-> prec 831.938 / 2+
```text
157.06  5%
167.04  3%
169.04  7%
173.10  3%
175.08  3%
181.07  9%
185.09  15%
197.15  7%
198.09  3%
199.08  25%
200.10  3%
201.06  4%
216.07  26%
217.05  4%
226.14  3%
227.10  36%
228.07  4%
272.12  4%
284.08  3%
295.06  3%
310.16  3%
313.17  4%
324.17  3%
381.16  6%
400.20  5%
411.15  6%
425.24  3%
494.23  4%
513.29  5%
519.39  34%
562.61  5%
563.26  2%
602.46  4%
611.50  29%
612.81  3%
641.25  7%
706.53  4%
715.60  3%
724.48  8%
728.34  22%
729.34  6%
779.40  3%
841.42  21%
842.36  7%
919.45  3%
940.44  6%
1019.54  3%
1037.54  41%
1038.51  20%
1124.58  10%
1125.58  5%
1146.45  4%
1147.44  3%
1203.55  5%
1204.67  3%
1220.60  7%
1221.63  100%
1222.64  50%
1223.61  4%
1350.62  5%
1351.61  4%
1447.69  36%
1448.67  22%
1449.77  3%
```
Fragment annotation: 185.09 = y1, 400.20 = y3, 513.29 = y4, 641.25 = y5, 728.34 = y6, 841.42 = y7, 940.44 = y8, 1037.54 = y9, 519.39 = y9++, 1124.58 = y10, 1221.63 = y11, 611.50 = y11++, 1447.69 = y13, 724.48 = y13++, 216.07 = b2, 167.04 = y1-H2O, 1019.54 = y9-H2O, 1203.55 = y11-H2O, 199.08 = b2-NH3, 425.24 = b4-NH3, 729.34 = y6 isotope, 842.36 = y7 isotope, 1038.51 = y9 isotope, 1125.58 = y10 isotope, 1222.64 = y11 isotope, 1448.67 = y13 isotope
Leading candidate: SQPEPSPVLSQLSQR(+10.01)
Confidence: secure
Modified residues: a heavy SILAC label on R15
Molecular formula: C64[13C]6H117N17[15N]4O25
Theoretical neutral mass: 1661.8612 Da
Explained intensity: 73%
Organism: Homo sapiens
Measured neutral mass: 1661.861 Da
Order not shown by the fragments: S1-Q2, P3-E4, S13-Q14

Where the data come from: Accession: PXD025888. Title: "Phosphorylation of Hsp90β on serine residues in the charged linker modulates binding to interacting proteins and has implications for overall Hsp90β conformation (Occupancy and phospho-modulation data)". The origin of the sample is Homo sapiens. For these measurements the instrument was Orbitrap Fusion. The fragment scans are low resolution (about ±0.5 m/z).